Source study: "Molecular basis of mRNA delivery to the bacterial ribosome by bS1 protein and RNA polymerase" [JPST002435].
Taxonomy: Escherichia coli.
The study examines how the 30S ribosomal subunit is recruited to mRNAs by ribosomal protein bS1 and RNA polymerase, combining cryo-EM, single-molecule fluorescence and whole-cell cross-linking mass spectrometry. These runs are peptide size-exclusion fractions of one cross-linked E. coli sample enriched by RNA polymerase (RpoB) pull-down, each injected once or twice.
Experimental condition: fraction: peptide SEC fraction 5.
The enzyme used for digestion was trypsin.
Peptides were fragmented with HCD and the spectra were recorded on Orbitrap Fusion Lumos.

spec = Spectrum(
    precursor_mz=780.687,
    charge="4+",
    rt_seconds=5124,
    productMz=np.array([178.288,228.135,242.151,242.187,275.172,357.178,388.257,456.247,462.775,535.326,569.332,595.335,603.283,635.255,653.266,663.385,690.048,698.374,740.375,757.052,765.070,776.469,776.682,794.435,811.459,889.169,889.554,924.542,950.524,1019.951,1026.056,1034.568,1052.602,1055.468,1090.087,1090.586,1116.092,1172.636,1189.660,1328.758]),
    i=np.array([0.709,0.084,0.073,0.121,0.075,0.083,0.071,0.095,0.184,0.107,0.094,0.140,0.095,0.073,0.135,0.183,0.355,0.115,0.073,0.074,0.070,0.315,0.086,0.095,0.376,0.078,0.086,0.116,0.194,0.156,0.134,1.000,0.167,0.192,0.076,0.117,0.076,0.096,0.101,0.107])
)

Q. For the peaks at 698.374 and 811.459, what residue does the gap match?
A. A residue mass of 113.084, that of leucine or isoleucine (L/I), matches the observed gap of 113.085.

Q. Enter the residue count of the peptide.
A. Length: 26 residues.

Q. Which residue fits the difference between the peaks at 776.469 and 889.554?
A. A residue mass of 113.084, that of leucine or isoleucine (L/I), matches the observed gap of 113.085.

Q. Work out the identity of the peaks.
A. [(275.172, "y2 +QK"), (388.257, "y3 +L"), (535.326, "y4 +F"), (663.385, "y5 +Q"), (776.469, "y6 +L"), (889.554, "y7 +L"), (1328.758, "y11"), (950.524, "y15^2"), (1034.568, "y17^2 +PA"), (690.048, "y17^3"), (228.135, "b2 +LN"), (357.178, "b3 +E"), (456.247, "b4 +V"), (569.332, "b5 +I"), (698.374, "b6 +E"), (811.459, "b7 +L"), (924.542, "b8 +L"), (1052.602, "b9 +Q"), (1116.092, "b19^2"), (1172.636, "b20^2 +L"), (1026.056, "y17-NH3^2"), (1090.087, "y18-NH3^2"), (794.435, "b7-NH3"), (242.151, "int LQ"), (740.375, "int PAWQKE"), (1090.586, "y18-NH3^2+i")]

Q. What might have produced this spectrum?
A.
#1 LNEVIELLQPAWQKEPDLNLLQFLQK | high

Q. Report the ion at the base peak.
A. The peak at m/z 1034.568 comes from y17^2, that is, the last 17 residues (PAWQKEPDLNLLQFLQK), charge 2+.

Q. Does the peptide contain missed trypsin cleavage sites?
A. 1 (after K14).

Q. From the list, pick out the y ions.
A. y2, y3, y4, y5, y6, y7, y11, y15 and y17.